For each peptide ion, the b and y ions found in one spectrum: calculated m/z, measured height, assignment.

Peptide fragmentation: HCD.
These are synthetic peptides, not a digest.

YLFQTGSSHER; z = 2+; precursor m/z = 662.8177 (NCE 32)
175.119 21 y1
277.155 69 b2
304.162 7 y2
387.180 5 y7++
424.223 9 b3
441.220 6 y3
451.210 6 y8++
524.744 30 y9++
528.253 8 y4
552.282 3 b4
581.286 8 y10++
615.284 12 y5
653.329 3 b5
672.306 56 y6
773.354 100 y7
901.412 65 y8
1048.481 83 y9
1161.565 6 y10

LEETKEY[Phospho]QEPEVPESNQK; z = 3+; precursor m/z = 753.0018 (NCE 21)
243.134 8 b2
351.674 24 y6++
401.209 8 y7++
476.246 1 y4
514.256 100 y9++
551.229 9 b8++
578.778 5 y10++
605.289 1 y5
615.750 46 b9++
664.276 8 b10++
702.342 97 y6
728.798 42 b11++
764.322 14 y12++
778.332 53 b12++
801.410 13 y7
930.453 5 y8
943.414 3 y15++
973.391 2 b7
1007.936 10 y16++
1027.505 36 y9
1072.457 1 y17++
1101.450 7 b8
1156.548 1 y10
1230.493 44 b9
1456.588 2 b11
1555.656 5 b12

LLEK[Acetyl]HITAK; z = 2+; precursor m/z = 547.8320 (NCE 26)
147.113 14 y1
218.150 13 y2
227.175 36 b2
319.198 24 y3
356.218 6 b3
370.227 4 y6++
432.282 13 y4
434.748 39 y7++
491.290 77 y8++
526.324 6 b4
569.341 27 y5
663.382 13 b5
739.446 32 y6
776.466 16 b6
868.489 100 y7
877.514 10 b7
948.551 9 b8
981.573 15 y8

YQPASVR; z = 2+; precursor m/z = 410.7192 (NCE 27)
175.119 3 y1
265.158 16 y5++
292.129 16 b2
361.219 2 y3
432.257 4 y4
529.309 100 y5

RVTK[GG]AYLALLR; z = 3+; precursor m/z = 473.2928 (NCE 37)
175.119 27 y1
256.177 5 b2
288.203 10 y2
300.185 2 b4++
335.703 2 b5++
357.224 12 b3
401.287 25 y3
417.235 1 b6++
472.324 100 y4
585.408 80 y5
599.362 10 b4
670.399 20 b5
748.472 36 y6
819.509 13 y7
833.463 9 b6

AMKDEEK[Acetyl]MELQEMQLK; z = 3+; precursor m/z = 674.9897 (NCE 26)
147.113 32 y1
260.197 11 y2
388.255 8 y3
388.702 5 y6++
437.702 42 b7++
503.223 6 b8++
519.296 35 y4
567.744 44 b9++
575.249 26 b5
624.286 8 b10++
648.339 66 y5
704.292 20 b6
752.837 19 b12++
776.397 100 y6
874.398 71 b7
889.481 76 y7
910.942 32 y14++
1005.438 33 b8
1018.524 49 y8
1134.481 61 b9
1149.564 25 y9

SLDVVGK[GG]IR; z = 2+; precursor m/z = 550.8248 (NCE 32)
175.119 7 y1
201.123 31 b2
288.203 7 y2
316.150 89 b3
343.719 5 y5++
415.219 21 b4
514.287 2 b5
530.341 8 y3
587.362 100 y4
686.431 97 y5
785.499 26 y6
900.526 62 y7

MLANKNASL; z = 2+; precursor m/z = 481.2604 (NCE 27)
132.102 11 y1
219.134 14 y2
245.132 39 b2
316.169 6 b3
359.198 2 y7++
372.197 2 b7++
415.740 5 y8++
430.212 2 b4
532.309 7 y5
558.307 2 b5
646.352 18 y6
672.350 3 b6
717.389 100 y7
743.387 12 b7
830.473 25 y8